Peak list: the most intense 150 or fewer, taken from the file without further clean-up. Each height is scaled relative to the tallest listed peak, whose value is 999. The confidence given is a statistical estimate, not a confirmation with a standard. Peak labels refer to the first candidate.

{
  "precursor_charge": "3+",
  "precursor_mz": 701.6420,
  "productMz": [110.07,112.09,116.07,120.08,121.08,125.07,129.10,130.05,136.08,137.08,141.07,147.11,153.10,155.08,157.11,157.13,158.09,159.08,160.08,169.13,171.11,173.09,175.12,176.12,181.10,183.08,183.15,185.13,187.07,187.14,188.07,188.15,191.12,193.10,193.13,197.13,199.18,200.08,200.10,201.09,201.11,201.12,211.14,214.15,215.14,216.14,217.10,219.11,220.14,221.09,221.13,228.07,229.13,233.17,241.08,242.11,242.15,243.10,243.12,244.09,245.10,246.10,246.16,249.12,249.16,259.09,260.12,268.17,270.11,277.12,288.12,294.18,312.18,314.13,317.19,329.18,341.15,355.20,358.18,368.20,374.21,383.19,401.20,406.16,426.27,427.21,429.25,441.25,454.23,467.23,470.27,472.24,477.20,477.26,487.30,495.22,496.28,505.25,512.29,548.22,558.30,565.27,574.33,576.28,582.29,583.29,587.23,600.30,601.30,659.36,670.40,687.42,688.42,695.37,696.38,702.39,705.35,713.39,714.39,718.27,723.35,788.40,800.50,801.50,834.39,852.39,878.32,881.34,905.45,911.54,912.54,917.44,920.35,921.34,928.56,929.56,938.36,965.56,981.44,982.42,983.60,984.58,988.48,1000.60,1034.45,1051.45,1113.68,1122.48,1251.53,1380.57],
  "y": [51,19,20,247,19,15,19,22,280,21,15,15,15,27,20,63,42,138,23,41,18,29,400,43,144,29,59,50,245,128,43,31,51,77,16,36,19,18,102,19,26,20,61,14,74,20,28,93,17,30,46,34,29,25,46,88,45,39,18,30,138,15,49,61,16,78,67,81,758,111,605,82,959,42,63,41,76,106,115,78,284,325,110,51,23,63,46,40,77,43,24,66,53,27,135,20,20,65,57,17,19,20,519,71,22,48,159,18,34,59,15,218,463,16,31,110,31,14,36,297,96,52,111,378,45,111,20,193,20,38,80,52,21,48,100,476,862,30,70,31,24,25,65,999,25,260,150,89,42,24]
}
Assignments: 110.07 [Imm-H]; 112.09 [Imm-R-17]; 120.08 [Imm-F]; 121.08 [Imm-F M+1]; 136.08 [Imm-Y]; 137.08 [Imm-Y M+1]; 157.11 [y1-18]; 158.09 [y1-17]; 175.12 [y1]; 176.12 [y1 M+1]; 181.10 [b2-64]; 217.10 [a2]; 242.15 [int(AIG)]; 245.10 [b2]; 246.10 [b2 M+1]; 294.18 [b3-64]; 312.18 [y2]; 358.18 [b3]; 406.16 [int(FEE)]; 427.21 [y3]; 429.25 [int(PLFA)]; 441.25 [b4-64]; 477.20 [int(AFEE)]; 477.26 [a4]; 495.22 [int(FAFE)]; 505.25 [b4]; 512.29 [b5-64]; 587.23 [y4]; 659.36 [b6-64]; 695.37 [a6]; 705.35 [b6-18]; 718.27 [y5]; 723.35 [b6]; 788.40 [b7-64]; 834.39 [b7-18]; 852.39 [b7]; 881.34 [y6]; 917.44 [b8-64]; 920.35 [y7-18]; 921.34 [y7-17]; 938.36 [y7]; 981.44 [b8]; 988.48 [b9-64]; 1051.45 [y8]; 1122.48 [y9]; 1251.53 [y10]; 1380.57 [y11]
Match: M(+15.99)PLFAFEEAIGYMC(+57.02)DHR, 99%
Mods: oxidation on M1 and carbamidomethylation on C14; Molecular formula: C93H135N23O27S3; Monoisotopic mass: 2101.9060 Da; Mass error: -0.9 ppm; Matched intensity: 37%; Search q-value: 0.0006; Order not shown by the fragments: M1-P2, A5-F6

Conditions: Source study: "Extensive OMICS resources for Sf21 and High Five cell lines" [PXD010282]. Species listed for the study: Spodoptera frugiperda and Trichoplusia ni. Conditions of this sample: strain: Sf21; material: cells; extract: tryptic peptides, high pH reversed-phase prefractionated; method: MaxQuant Andromeda peak list, HCD FTMS. Protease for the digest: trypsin. Fragment peaks have been charge-reduced to 1+ wherever their charge could be determined.